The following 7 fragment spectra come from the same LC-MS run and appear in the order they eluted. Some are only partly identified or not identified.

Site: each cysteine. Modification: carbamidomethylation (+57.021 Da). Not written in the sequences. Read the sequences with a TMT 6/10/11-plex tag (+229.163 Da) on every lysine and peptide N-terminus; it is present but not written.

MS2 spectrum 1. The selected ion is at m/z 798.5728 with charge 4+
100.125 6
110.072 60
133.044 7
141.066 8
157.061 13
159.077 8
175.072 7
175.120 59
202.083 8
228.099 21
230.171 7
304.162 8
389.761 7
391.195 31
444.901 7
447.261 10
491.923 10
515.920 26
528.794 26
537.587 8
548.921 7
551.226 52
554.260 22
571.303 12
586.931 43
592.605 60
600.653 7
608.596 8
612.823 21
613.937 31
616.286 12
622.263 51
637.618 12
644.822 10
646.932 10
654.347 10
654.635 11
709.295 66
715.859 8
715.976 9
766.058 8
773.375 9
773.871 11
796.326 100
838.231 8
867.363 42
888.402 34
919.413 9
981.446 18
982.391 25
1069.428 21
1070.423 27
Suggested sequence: RRYESYGM(ox)HS(ph)DDDANSDASSACSER
Confidence: 90%
Mods: oxidation on M8 and phosphorylation on S10; Share of listed intensity explained: 56%; Bond coverage: 12 of 24; Protein's organism: Mus musculus; Precursor neutral mass: 3190.262 Da
Identified fragments: {"y(1) +R": 175.120, "y(2) +E": 304.162, "y(3) +S": 391.195, "y(4) +C": 551.226, "y(5) +A": 622.263, "y(6) +S": 709.295, "y(7) +S": 796.326, "y(8) +A": 867.363, "y(9) +D": 982.391, "y(10) +S": 1069.428, "b(7) 2+": 571.303, "b(8) 2+ +M(ox)": 644.822, "int(AS-H2O)": 141.066, "int(SS-H2O)": 157.061, "int(AS)": 159.077, "int(SS)": 175.072, "int(NS)": 202.083, "Imm-H": 110.072, "Imm-C(cam)": 133.044, "cleaved tag": 230.171, "y(10) M+1": 1070.423}

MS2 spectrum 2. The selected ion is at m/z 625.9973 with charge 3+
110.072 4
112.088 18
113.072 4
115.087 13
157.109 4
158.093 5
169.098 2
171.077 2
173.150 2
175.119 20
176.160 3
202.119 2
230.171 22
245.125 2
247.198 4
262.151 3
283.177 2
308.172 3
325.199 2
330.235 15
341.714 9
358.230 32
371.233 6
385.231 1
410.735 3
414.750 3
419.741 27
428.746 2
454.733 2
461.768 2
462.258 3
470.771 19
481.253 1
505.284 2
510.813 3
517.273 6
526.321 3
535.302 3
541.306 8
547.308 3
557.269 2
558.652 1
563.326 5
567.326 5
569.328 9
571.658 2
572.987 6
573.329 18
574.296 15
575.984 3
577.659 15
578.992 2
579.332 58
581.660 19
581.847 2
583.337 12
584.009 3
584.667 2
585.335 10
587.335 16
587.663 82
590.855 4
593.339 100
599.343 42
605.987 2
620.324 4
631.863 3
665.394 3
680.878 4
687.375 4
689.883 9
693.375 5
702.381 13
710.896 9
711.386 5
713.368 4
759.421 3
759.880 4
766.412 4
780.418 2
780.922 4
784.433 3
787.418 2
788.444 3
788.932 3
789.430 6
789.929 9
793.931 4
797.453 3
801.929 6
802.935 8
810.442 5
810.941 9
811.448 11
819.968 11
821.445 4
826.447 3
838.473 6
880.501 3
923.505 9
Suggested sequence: QPARSS(ph)PLRGPGTSR
Confidence: 98%
Mods: phosphorylation on S6; Share of listed intensity explained: 40%; Bond coverage: 9 of 14; Protein's organism: Mus musculus; Precursor neutral mass: 1874.970 Da
Identified fragments: {"y(1) +R": 175.119, "y(2) +S": 262.151, "y(5) +PGT": 517.273, "y(6) +G": 574.296, "y(9) 2+ +PLR": 470.771, "y(14) 2+": 759.880, "b(1) +Q": 358.230, "b(3) +PA": 526.321, "b(4) 2+ +R": 341.714, "b(5) 2+ +S": 385.231, "y(1)-H2O": 157.109, "y(1)-NH3": 158.093, "y(2)-NH3": 245.125, "y(6)-NH3": 557.269, "y(7)-NH3": 713.368, "y(8)-NH3": 826.447, "y(9)-NH3": 923.505, "y(9)-H2O 2+": 461.768, "y(9)-NH3 2+": 462.258, "y(10)-H3PO4 2+": 505.284, "y(14)-H3PO4 2+": 710.896, "b(4)-NH3": 665.394, "b(6)-H3PO4": 838.473, "b(6)-H3PO4 2+": 419.741, "a(1)": 330.235, "precursor-H3PO4 3+": 593.339, "precursor-NH3 3+": 620.324, "int(PAR)": 325.199, "Imm-R-NH3": 112.088, "cleaved tag": 230.171}

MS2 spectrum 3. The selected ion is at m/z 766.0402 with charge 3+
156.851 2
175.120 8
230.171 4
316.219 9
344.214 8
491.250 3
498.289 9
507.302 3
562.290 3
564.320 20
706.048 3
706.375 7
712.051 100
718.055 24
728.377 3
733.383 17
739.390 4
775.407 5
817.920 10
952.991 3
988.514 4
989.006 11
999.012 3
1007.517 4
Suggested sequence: NM(ox)APSQQS(ph)PVRTASVNQR
Confidence: 70%
Next best: NM(ox)APS(ph)QQSPVRTASVNQR, 20%
The peaks do not settle the modification site.
Protein's organism: Mus musculus; Precursor neutral mass: 2295.099 Da
Identified fragments for the leading candidate: {"y(1) +R": 175.120, "y(7)": 775.407, "y(10) 2+ +PVR": 564.320, "b(1) +N": 344.214, "b(2) +M(ox)": 491.250, "b(3) +A": 562.290, "b(3)-CH4SO": 498.289, "a(1)": 316.219, "precursor-H3PO4 3+": 733.383, "cleaved tag": 230.171}

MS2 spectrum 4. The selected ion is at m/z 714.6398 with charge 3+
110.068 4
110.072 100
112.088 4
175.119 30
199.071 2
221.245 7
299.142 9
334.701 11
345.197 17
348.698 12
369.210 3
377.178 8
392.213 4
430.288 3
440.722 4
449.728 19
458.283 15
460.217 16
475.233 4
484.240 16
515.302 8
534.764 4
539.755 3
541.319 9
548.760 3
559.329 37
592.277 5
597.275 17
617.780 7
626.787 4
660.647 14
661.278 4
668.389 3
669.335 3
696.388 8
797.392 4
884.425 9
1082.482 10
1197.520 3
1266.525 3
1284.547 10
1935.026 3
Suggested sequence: DLTHSDS(ph)ESSLHM(ox)SDR
Confidence: 90%
Mods: phosphorylation on S7 and oxidation on M13; Share of listed intensity explained: 75%; Bond coverage: 9 of 15; Protein's organism: Mus musculus; Precursor neutral mass: 2140.898 Da
Identified fragments: {"y(1) +R": 175.119, "y(3) +SD": 377.178, "y(5) +HM(ox)": 661.278, "b(1) +D": 345.197, "b(2) +L": 458.283, "b(3) +T": 559.329, "b(4) +H": 696.388, "b(4) 2+": 348.698, "b(5) 2+ +S": 392.213, "b(6) 2+ +D": 449.728, "y(4)-CH4SO": 460.217, "y(5)-CH4SO": 597.275, "y(7)-CH4SO": 797.392, "y(8)-CH4SO": 884.425, "b(3)-H2O": 541.319, "b(6)-H2O 2+": 440.722, "b(7)-H3PO4 2+": 484.240, "b(8)-H3PO4 2+": 548.760, "b(9)-H3PO4 2+": 592.277, "a(2)": 430.288, "a(4)": 668.389, "Imm-H": 110.072, "Imm-R-NH3": 112.088}

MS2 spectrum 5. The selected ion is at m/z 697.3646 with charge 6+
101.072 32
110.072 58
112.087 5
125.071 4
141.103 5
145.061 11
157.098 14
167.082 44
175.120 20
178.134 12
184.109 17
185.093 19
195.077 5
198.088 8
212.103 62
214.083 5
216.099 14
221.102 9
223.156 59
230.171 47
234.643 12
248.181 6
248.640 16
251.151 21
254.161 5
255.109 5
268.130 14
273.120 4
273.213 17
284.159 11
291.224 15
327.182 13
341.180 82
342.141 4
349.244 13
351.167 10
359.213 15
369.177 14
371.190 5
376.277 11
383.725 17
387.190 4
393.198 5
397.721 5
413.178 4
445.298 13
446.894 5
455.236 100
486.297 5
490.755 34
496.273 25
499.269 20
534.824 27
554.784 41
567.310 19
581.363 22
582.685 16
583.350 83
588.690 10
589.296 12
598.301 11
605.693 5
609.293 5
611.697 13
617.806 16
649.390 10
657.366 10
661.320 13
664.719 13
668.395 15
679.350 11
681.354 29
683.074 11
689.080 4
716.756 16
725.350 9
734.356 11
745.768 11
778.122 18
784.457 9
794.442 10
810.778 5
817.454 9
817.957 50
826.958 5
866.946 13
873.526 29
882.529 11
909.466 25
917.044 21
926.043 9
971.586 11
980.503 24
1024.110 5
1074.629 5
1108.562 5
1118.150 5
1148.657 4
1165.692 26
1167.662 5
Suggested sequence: EHANIDAQSGSQAPNPSTTISPGKS(ph)PPPAKEAAR
Confidence: 75%
Next best: EHANIDAQSGSQAPNPSTTIS(ph)PGKSPPPAKEAAR, 20%
The peaks do not settle the modification site.
Protein's organism: Mus musculus; Precursor neutral mass: 4178.144 Da
Identified fragments for the leading candidate: {"y(1) +R": 175.120, "y(7)": 971.586, "y(7) 2+": 486.297, "y(8) 2+ +P": 534.824, "y(9) +P": 1165.692, "y(9) 2+": 583.350, "y(19) 3+": 810.778, "b(1) +E": 359.213, "b(2) +H": 496.273, "b(2) 2+": 248.640, "b(3) +A": 567.310, "b(3) 2+": 284.159, "b(4) +N": 681.354, "b(4) 2+": 341.180, "b(5) +I": 794.442, "b(5) 2+": 397.721, "b(6) +D": 909.466, "b(6) 2+": 455.236, "b(7) +A": 980.503, "b(7) 2+": 490.755, "b(8) +Q": 1108.562, "b(8) 2+": 554.784, "b(9) 2+ +S": 598.301, "b(12) 2+ +GSQ": 734.356, "y(9)-NH3": 1148.657, "y(13)-H3PO4 2+": 873.526, "y(14)-H3PO4 2+": 917.044, "y(16)-H3PO4 2+": 1024.110, "y(17)-H3PO4 2+": 1074.629, "y(18)-H3PO4 2+": 1118.150, "b(9)-H2O 2+": 589.296, "b(10)-H2O 2+": 617.806, "b(11)-H2O 2+": 661.320, "b(12)-H2O 2+": 725.350, "int(SG)": 145.061, "int(PS-CO)": 157.098, "int(PS-H2O)": 167.082, "int(PN-CO)": 184.109, "int(PS)": 185.093, "int(QS-H2O)": 198.088, "int(PN)": 212.103, "int(QS)": 216.099, "int(QSG-H2O)": 255.109, "int(QSG)": 273.120, "int(PSTT)": 387.190, "Imm-Q": 101.072, "Imm-H": 110.072, "Imm-R-NH3": 112.087, "cleaved tag": 230.171}

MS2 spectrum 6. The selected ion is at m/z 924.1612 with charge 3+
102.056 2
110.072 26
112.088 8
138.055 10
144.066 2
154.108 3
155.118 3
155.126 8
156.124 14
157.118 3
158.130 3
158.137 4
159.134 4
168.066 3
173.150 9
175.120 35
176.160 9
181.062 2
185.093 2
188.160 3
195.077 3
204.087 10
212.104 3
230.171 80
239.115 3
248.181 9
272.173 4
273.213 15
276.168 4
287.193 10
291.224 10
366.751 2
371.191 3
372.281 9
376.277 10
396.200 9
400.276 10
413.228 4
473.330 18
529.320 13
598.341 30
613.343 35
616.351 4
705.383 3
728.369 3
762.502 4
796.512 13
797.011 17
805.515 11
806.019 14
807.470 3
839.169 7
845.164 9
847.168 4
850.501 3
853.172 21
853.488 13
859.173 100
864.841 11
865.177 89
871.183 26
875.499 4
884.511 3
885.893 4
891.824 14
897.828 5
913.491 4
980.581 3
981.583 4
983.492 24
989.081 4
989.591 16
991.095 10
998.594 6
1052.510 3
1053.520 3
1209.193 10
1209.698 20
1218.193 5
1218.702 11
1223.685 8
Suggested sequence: GLES(ph)PLKKS(ph)PSADSIHTR
Confidence: 95%
Mods: phosphorylation on S4 and phosphorylation on S9; Share of listed intensity explained: 32%; Bond coverage: 9 of 17; Protein's organism: Mus musculus; Precursor neutral mass: 2769.462 Da
Identified fragments: {"y(1) +R": 175.120, "y(2) +T": 276.168, "y(3) +H": 413.228, "y(5) +SI": 613.343, "y(6) +D": 728.369, "y(9) +PSA": 983.492, "b(1) +G": 287.193, "b(2) +L": 400.276, "b(3) +E": 529.320, "y(3)-NH3": 396.200, "y(10)-H3PO4": 1052.510, "y(14)-H3PO4 2+": 989.081, "b(4)-H3PO4": 598.341, "a(2)": 372.281, "Imm-E": 102.056, "Imm-H": 110.072, "Imm-R-NH3": 112.088, "cleaved tag": 230.171, "y(10)-H3PO4 M+1": 1053.520}

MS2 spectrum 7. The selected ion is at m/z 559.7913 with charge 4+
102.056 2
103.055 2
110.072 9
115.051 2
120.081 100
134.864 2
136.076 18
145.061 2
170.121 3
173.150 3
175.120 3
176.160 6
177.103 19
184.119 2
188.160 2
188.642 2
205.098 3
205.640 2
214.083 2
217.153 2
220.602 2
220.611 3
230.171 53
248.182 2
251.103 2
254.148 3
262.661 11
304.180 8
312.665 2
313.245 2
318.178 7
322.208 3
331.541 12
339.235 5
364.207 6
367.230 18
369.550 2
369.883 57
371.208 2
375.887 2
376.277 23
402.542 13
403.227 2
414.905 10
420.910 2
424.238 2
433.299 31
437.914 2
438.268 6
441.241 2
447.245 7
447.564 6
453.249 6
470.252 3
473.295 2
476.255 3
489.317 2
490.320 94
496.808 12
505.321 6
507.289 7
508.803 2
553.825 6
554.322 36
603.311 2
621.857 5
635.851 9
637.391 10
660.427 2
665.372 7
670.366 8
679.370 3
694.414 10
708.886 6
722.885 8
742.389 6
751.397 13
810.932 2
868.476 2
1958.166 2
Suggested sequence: HAS(ph)QKDYSSGFGGK
Confidence: 99%
Mods: phosphorylation on S3; Share of listed intensity explained: 69%; Bond coverage: 9 of 13; Protein's organism: Mus musculus; Precursor neutral mass: 2235.136 Da
Identified fragments: {"y(1) +K": 376.277, "y(1) 2+": 188.642, "y(2) +G": 433.299, "y(2) 2+": 217.153, "y(3) +G": 490.320, "y(4) +F": 637.391, "y(5) +G": 694.414, "y(7) +SS": 868.476, "b(1) +H": 367.230, "b(1) 2+": 184.119, "b(2) +A": 438.268, "b(6) 2+": 603.311, "b(6) 3+": 402.542, "y(3)-NH3": 473.295, "b(3)-H3PO4": 507.289, "b(3)-H3PO4 2+": 254.148, "b(4)-H3PO4 2+": 318.178, "b(5)-H3PO4 2+": 496.808, "b(6)-H3PO4 2+": 554.322, "b(7)-H3PO4 2+": 635.851, "b(8)-H3PO4 2+": 679.370, "b(9)-H3PO4 2+": 722.885, "b(10)-H3PO4 2+": 751.397, "a(1)": 339.235, "int(GG)": 115.051, "int(SG)": 145.061, "int(GF-CO)": 177.103, "int(GF)": 205.098, "int(YS)": 251.103, "Imm-H": 110.072, "Imm-F": 120.081, "Imm-Y": 136.076, "cleaved tag": 230.171}

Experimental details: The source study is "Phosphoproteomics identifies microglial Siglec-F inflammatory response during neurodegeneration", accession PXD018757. Sample species: Mus musculus. The sample: method: TMT labelled, phosphopeptide enrichment, LC-MS/MS. The proteins underwent trypsin digestion. Precursor fragmentation: HCD.